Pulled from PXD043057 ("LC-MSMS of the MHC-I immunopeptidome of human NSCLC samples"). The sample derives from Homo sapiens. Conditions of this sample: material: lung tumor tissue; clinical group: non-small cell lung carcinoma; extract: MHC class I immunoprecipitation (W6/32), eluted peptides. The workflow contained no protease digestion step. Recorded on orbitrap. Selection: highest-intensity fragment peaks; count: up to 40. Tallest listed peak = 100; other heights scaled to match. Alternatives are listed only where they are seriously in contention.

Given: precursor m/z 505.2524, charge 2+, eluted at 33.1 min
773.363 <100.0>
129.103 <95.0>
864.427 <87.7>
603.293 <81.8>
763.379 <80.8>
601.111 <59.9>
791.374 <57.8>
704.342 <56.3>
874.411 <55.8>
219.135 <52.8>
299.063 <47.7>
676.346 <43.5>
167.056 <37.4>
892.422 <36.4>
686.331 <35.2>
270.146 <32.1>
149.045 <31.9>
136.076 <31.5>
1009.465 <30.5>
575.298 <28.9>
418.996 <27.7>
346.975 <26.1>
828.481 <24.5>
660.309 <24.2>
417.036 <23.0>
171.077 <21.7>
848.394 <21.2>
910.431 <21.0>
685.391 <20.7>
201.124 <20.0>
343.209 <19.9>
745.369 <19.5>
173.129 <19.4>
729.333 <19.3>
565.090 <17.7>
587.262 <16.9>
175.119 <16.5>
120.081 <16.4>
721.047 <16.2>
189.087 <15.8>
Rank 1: VSRMETSTV
Probability: 99%
Also possible: -
Mods: none
Molecular formula: C40H72N12O16S
Calculated monoisotopic mass: 1008.4910 Da
Precursor mass error: -0.7 ppm
Intensity explained: 52%
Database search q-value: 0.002
Species: Homo sapiens
Precursor neutral mass: 1008.490 Da
Assigned peaks: {"201.124": "y2-H2O+", "219.135": "y2+", "343.209": "b3+", "575.298": "a5+", "603.293": "b5+", "676.346": "a6+", "686.331": "b6-H2O+", "704.342": "b6+", "763.379": "a7+", "773.363": "b7-H2O+", "791.374": "b7+", "864.427": "a8+", "874.411": "b8-H2O+", "892.422": "b8+", "910.431": "y8+"}